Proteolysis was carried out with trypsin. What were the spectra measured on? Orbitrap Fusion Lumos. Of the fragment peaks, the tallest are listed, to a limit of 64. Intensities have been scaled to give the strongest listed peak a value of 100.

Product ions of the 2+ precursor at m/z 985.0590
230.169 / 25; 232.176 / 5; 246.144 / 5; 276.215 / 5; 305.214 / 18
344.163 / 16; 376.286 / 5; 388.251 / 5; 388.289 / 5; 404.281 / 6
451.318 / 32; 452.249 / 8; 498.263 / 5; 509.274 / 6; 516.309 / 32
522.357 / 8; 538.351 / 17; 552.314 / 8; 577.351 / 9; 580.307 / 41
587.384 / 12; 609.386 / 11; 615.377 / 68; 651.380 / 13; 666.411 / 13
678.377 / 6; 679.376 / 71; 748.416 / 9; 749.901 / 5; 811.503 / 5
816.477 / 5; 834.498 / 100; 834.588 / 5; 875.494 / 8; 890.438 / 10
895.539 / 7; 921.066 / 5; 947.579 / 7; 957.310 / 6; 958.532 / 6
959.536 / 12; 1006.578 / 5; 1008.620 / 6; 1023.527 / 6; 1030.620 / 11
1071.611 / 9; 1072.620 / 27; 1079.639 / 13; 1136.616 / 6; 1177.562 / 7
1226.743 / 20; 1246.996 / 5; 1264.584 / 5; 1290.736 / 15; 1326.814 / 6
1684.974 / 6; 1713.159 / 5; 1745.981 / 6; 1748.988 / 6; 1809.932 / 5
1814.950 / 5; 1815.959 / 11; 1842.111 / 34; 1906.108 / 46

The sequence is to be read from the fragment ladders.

The 2+ precursor at m/z 985.0590 corresponds to a neutral mass of 1968.103 Da.

The y-ion series, read from the C-terminus, with a start of 19.018 (water plus a proton):
y1 451.318: +432.300 = K(+304.21)
y2 538.351: +87.033 = S
y3 666.411: +128.060 = Q
y5 834.498: +168.087 = possibly A + P
y6 947.579: +113.081 = L/I
y(n) 1290.736: +343.157 = a gap of unknown composition
Remaining mass between the last y ion and MH+: 678.37 = a gap of unknown composition

b series, reading in from the N-terminus, initial value a proton (1.007):
b1 452.249: +451.242 = M(+15.99) with the terminal +304.21
b2 509.274: +57.025 = G
b3 580.307: +71.033 = A
b4 679.376: +99.069 = V
b6 875.494: +196.118 = possibly P + V

Across the two ladders, b 875.494 to the complement of y 947.579: 147.04 = M(+15.99)

Sequence with mass gaps: [TMTpro]-M[Oxidation]GAV{196.118}M[Oxidation]L{168.087}QSK[TMTpro]. L is written for L/I.

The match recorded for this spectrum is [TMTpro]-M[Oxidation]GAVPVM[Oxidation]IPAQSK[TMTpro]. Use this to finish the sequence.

PV weighs 196.121, for the gap of 196.118.
PA weighs 168.090, for the gap of 168.087.
Its calculated mass is 1968.103 Da, and the precursor gives 1968.103.

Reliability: very strong, 99%
Fragment matches: cleaved tag 305.214; PVM[Oxidation] internal 344.163; y1 451.318; b1 452.249; b2 509.274; b3-CH4SO 516.309; y2 538.351; a3 552.314; b3 580.307; b4-CH4SO 615.377; a4 651.380; y3 666.411; b4 679.376; b6-CH4SO 811.503; y5 834.498; b6 875.494; y6 947.579; b7-CH4SO 958.532; y7-CH4SO 1030.620; b8-CH4SO 1071.611; y9-CH4SO 1226.743; y9 1290.736